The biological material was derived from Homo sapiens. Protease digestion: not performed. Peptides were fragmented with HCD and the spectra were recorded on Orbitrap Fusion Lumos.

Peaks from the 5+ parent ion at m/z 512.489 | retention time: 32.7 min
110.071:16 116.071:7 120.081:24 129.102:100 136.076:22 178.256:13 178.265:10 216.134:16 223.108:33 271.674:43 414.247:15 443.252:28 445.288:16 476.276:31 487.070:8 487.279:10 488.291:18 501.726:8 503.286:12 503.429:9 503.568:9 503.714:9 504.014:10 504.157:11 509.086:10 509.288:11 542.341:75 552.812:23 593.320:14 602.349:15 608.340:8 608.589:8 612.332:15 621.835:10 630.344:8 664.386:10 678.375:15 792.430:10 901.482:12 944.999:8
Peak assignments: 120.081 is imm(F) | 129.102 is y1-H2O | 216.134 is SK internal | 271.674 is y5²⁺ | 445.288 is y4 | 488.291 is y9²⁺ | 509.086 is parent-NH3⁵⁺ | 509.288 is parent-NH3⁵⁺ M+1 | 542.341 is y5 | 552.812 is y10²⁺ | 593.320 is b11²⁺ | 602.349 is y11²⁺ | 621.835 is b12²⁺ | 678.375 is b13²⁺ | 792.430 is b15²⁺ | 901.482 is b17²⁺ | 944.999 is b18²⁺
Peptide call: IVDDRGRSTGKGIVEFASKPAARK (prob. 90%)
Formula: C110H188N36O34
Bonds covered: 9 of 23
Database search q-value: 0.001
Taxon: Homo sapiens